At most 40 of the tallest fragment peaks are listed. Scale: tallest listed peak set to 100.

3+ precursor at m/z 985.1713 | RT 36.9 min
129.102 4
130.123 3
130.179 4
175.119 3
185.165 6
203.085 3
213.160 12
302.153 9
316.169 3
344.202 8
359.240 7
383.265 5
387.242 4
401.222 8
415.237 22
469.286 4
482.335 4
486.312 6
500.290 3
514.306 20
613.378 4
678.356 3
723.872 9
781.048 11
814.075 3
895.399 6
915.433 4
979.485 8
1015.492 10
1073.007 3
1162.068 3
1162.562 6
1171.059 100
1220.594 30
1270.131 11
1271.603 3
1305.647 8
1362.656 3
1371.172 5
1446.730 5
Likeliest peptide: VLMAVVPVDTVHMDVRPDTAEGFDALR
Estimated confidence: 99%
Not ruled out: nothing close
Mods: none
Molecular formula: C129H209N35O40S2
Intensity explained: 87%
Backbone bonds with an ion: 13 of 26
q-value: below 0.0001
Observed mass: 2952.492 Da
Order not fixed by the main ion series: V1-L2, P7-V8, T10-V11, H12-D14, V15-D18, T19-E21, G22-D24, A25-L26
Labelled peaks: y21++ (1171.059); y22++ (1220.594); b4 (415.237); b5 (514.306); b2 (213.160); y23++ (1270.131); y18++ (1015.492); y13++ (723.872); internal-MAV (302.153); b3 (344.202); y9 (979.485); internal-MAVV (401.222); y24++ (1305.647); y3 (359.240); a5 (486.312); a2 (185.165); y21-NH3++ (1162.562); y13 (1446.730); y25++ (1371.172); a4 (387.242); b6 (613.378); y16++ (915.433); y19++ (1073.007); y1 (175.119); internal-MA (203.085); internal-LMA (316.169); y6 (678.356); y21-H2O++ (1162.068); y25-NH3++ (1362.656)

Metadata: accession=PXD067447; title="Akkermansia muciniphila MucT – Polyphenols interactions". Sample origin: Akkermansia muciniphila ATCC BAA-835. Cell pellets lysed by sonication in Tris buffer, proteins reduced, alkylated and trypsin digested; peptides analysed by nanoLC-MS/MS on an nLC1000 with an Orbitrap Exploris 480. Sample conditions: strain: MucT (ATCC BAA-835); material: cells; medium: basal medium; treatment: vehicle control; time: 21 h. Enzyme: trypsin. Mass spectrometer: Orbitrap Exploris 480. Fragmentation method: HCD.